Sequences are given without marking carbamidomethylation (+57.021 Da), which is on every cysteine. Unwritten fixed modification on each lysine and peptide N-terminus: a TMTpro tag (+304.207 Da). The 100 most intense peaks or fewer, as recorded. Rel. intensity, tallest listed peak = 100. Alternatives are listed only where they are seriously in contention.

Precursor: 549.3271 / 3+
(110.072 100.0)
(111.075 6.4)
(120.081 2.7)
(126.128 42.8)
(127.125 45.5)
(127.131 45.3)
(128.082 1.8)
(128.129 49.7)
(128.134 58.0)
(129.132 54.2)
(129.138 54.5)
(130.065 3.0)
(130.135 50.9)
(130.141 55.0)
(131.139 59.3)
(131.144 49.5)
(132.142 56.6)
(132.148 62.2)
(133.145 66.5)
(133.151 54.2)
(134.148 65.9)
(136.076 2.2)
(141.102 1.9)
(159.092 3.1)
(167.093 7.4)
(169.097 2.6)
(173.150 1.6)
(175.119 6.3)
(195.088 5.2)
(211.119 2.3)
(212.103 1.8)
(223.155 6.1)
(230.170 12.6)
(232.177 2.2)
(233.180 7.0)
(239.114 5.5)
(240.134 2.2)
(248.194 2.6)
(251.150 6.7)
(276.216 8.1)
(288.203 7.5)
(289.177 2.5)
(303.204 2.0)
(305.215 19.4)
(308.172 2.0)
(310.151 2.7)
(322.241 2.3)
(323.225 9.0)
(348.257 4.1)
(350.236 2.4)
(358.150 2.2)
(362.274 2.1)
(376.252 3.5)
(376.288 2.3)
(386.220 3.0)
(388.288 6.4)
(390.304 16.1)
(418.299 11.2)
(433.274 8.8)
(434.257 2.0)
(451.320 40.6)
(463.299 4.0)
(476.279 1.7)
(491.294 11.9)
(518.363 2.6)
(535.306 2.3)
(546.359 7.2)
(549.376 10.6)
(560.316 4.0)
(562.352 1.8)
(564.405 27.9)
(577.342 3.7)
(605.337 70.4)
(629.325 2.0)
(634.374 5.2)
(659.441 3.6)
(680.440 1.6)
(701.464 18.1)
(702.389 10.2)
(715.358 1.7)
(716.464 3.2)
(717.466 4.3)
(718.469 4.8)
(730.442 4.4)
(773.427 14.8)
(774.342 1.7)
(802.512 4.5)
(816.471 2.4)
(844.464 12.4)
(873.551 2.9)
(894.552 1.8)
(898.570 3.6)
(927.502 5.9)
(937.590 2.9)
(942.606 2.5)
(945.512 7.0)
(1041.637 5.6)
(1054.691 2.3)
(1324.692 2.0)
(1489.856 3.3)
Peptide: WNPAATHLK
Conf.: near certain, 99%
Modifications: only the fixed ones
Formula: C64[13C]14H122N16[15N]4O18
Calculated monoisotopic mass: 1644.9597 Da
Backbone bonds with an ion: 8 of 8
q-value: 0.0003
Neutral mass: 1644.959 Da
Order not fixed by the main ion series: none
Assigned peaks:
imm(H) 110.072
imm(H) isotope 111.075
reporter ion 126.128
reporter ion 127.125
reporter ion 127.131
reporter ion 128.129
reporter ion 128.134
reporter ion 129.132
reporter ion 129.138
reporter ion 130.135
reporter ion 130.141
reporter ion 131.139
reporter ion 131.144
reporter ion 132.142
reporter ion 132.148
reporter ion 133.145
reporter ion 133.151
reporter ion 134.148
internal PA-CO 141.102
imm(W) 159.092
internal PA 169.097
internal TH-CO 211.119
internal NP 212.103
internal HL-CO 223.155
internal TH 239.114
internal PAA 240.134
internal HL 251.150
intact tag 305.215
internal ATH 310.151
y1+ 451.320
a1+ 463.299
b1+ 491.294
y2+ 564.405
a2+ 577.342
b2+ 605.337
y3+ 701.464
b3+ 702.389
b4+ 773.427
y4+ 802.512
a5+ 816.471
b5+ 844.464
y5+ 873.551
b6-H2O+ 927.502
b6+ 945.512
y7+ 1041.637

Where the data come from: Origin (species): Python bivittatus. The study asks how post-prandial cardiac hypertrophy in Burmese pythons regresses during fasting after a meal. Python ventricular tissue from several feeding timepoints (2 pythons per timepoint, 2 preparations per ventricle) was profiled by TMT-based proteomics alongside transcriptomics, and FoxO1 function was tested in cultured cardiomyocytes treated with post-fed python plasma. Cleaved with trypsin. The measurements were made on Q Exactive HF-X. These are deconvoluted peaks, so an ion of higher charge, the precursor included, can appear at its 1+ m/z.